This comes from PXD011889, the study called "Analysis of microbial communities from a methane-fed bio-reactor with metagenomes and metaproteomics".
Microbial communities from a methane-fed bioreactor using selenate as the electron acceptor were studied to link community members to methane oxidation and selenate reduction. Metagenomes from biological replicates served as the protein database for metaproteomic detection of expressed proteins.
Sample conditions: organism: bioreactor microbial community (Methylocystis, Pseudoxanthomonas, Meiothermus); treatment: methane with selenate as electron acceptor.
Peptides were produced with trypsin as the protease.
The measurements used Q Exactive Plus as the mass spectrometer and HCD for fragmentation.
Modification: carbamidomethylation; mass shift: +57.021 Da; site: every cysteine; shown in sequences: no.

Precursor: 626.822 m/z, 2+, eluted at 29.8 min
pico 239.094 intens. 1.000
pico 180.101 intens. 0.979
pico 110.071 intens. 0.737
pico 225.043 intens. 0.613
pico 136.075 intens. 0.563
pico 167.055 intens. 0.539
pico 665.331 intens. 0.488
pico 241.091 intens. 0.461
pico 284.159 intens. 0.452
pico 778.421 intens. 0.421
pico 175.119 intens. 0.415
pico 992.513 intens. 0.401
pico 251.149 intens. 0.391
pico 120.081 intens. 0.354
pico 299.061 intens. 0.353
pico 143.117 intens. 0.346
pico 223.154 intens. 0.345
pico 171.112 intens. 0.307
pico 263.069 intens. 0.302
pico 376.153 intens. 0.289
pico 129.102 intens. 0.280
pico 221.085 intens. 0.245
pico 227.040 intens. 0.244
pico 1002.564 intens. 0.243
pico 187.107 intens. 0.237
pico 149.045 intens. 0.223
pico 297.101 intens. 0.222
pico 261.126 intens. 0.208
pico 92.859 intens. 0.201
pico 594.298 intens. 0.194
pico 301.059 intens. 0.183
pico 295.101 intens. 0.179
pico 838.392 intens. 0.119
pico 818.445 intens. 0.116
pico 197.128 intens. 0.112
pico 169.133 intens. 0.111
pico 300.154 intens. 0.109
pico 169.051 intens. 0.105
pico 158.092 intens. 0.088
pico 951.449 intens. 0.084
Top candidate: IM(ox)DVIAAAGGYR 99%
Calculated mass: 1251.6282 Da
Share of listed intensity explained: 24%
Backbone bonds with an ion: 6 of 11
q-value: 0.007
Precursor neutral mass: 1251.629 Da
Marked peaks:
136.075 immonium Y
665.331 y7+
778.421 y8+
175.119 y1+
992.513 y10+
376.153 b3+
261.126 b2+
594.298 y6+
197.128 b2-CH4SO+
158.092 y1-NH3+